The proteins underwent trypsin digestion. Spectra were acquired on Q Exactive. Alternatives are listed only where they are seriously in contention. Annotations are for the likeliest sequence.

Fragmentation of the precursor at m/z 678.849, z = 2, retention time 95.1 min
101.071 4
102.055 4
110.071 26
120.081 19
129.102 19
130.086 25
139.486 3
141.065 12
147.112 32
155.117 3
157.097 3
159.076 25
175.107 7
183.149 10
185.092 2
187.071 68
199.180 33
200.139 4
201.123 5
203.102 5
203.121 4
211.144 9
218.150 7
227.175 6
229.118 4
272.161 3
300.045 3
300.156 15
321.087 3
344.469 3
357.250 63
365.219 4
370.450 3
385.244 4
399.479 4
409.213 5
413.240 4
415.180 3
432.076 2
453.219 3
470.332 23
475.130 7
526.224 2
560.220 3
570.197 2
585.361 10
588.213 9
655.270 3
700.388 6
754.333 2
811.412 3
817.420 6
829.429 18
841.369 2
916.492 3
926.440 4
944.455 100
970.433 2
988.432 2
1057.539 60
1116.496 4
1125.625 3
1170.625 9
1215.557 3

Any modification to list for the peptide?
No modifications to list.

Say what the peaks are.
mz,ion
102.06,imm. E
129.10,y1-18
130.09,y1-17
147.11,y1
159.08,a2
183.15,internal LP-28
187.07,b2
199.18,internal II-28
201.12,internal ID-28
211.14,internal LP
227.18,internal II
229.12,internal ID
272.16,a3
300.16,b3
357.25,y3
385.24,a4
413.24,b4
470.33,y4
475.13,internal DEDD
585.36,y5
700.39,y6
811.41,y7-18
829.43,y7
926.44,y8-18
944.46,y8
1057.54,y9
1170.63,y10

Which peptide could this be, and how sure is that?
GEIIDEDDLPIK
Match confidence: almost certain
Probably mixed in: TTGEHEVSFQVHSEVFAK [z=3] - b2 203.10, y2 218.15, y3 365.22, b5 526.22, b6 655.27, b7 754.33, y7 817.42, b8 841.37, y8 916.49, b9 988.43, b10 1116.50, b11 1215.56